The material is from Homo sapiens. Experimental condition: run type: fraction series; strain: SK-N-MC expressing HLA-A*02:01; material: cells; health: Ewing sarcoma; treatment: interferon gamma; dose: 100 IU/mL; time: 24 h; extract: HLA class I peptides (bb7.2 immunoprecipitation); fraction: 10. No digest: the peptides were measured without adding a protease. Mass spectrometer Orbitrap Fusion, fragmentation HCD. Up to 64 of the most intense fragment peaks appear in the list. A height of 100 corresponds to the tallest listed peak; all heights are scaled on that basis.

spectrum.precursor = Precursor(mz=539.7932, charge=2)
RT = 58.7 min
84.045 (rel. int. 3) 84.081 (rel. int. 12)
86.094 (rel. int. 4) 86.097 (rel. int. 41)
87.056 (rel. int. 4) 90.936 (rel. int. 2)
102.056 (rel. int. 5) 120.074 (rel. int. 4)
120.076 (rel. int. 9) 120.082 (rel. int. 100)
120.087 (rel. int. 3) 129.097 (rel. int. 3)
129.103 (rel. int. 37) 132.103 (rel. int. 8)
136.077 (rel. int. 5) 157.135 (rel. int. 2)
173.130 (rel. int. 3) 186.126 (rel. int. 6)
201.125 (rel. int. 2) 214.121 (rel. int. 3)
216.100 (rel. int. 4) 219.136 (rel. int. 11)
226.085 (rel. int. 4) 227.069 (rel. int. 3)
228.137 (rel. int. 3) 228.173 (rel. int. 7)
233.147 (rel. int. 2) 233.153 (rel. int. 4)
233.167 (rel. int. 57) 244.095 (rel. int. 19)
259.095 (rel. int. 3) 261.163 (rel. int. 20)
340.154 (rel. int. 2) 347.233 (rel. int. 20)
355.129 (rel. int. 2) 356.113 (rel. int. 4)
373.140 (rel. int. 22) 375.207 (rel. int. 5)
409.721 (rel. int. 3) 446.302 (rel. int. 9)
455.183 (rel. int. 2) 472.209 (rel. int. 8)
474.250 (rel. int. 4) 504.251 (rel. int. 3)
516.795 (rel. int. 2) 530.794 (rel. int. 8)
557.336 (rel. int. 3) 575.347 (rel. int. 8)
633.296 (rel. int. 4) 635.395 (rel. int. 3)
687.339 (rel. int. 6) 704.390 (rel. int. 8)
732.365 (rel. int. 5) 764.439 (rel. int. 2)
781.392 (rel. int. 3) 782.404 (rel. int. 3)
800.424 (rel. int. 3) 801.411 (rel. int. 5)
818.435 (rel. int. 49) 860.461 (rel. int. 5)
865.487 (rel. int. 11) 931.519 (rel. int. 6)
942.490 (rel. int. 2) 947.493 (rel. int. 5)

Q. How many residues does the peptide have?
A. 9 residues in total.

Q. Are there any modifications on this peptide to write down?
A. No, none to report.

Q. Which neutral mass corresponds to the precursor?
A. The expression (m/z − 1.00728) × 2 evaluates to 1077.572 Da.

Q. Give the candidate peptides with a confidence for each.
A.
  FLNEEVKSL (firm)

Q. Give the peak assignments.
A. 84.05 is E-H2O immonium, 84.08 is K-NH3 immonium, 86.10 is L/I immonium, 87.06 is N immonium, 102.06 is E immonium, 120.08 is F immonium, 132.10 is y(1), 201.13 is y(2)-H2O, 216.10 is int NE-CO, 219.14 is y(2), 226.09 is int NE-H2O, 228.14 is int LN, 228.17 is int VK, 233.17 is a(2), 244.10 is int NE, 259.10 is int EE, 261.16 is b(2), 347.23 is y(3), 355.13 is int NEE-H2O, 373.14 is int NEE, 375.21 is b(3), 409.72 is y(7)++, 446.30 is y(4), 472.21 is int NEEV, 474.25 is b(8)++, 504.25 is b(4), 530.79 is precursor-H2O++, 557.34 is y(5)-H2O, 575.35 is y(5), 633.30 is b(5), 704.39 is y(6), 732.37 is b(6), 800.42 is y(7)-H2O, 801.41 is y(7)-NH3, 818.44 is y(7), 860.46 is b(7), 931.52 is y(8), 947.49 is b(8)

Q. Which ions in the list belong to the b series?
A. b2, b3, b4, b5, b6, b7 and b8.